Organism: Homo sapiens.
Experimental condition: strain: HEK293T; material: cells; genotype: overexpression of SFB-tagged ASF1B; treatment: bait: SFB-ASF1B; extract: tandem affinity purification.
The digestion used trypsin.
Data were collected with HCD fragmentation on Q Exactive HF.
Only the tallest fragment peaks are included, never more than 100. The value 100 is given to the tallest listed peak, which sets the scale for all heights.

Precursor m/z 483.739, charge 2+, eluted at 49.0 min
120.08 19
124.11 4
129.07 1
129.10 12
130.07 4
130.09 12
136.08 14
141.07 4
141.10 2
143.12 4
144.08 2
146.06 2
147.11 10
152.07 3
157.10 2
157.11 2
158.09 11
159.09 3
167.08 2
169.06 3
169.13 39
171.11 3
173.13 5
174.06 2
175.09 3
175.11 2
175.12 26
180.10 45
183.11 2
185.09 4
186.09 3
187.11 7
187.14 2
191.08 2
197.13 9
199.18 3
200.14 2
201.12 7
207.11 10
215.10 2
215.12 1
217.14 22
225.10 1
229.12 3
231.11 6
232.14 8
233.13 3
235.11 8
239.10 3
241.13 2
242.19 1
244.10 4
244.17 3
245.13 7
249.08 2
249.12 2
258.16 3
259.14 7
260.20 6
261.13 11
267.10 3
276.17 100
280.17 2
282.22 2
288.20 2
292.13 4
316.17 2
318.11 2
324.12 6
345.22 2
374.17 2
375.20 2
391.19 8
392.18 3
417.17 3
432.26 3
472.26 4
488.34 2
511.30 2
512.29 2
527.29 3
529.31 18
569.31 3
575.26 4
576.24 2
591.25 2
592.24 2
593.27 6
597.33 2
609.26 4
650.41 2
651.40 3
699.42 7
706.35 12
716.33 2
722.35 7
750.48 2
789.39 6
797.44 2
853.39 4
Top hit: LM[Oxidation]IW[Oxidation]DTR
Confidence in the match: very likely, 90%
Mods: oxidation on M2 and oxidation on W4
Monoisotopic mass: 965.4641 Da
Matched intensity: 34%
Precursor neutral mass: 965.463 Da
Peak annotations: y(1)-18 = 157.11, y(1)-17 = 158.09, Imm-W = 159.09, y(1) = 175.12, b(2)-64 = 197.13, a(2) = 233.13, y(2)-18 = 258.16, y(2)-17 = 259.14, b(2) = 261.13, y(2) = 276.17, y(3)-17 = 374.17, y(3) = 391.19, b(4)-64 = 512.29, y(4)-18 = 575.26, y(4)-17 = 576.24, y(4) = 593.27, y(5) = 706.35, y(6)-64 = 789.39, y(6) = 853.39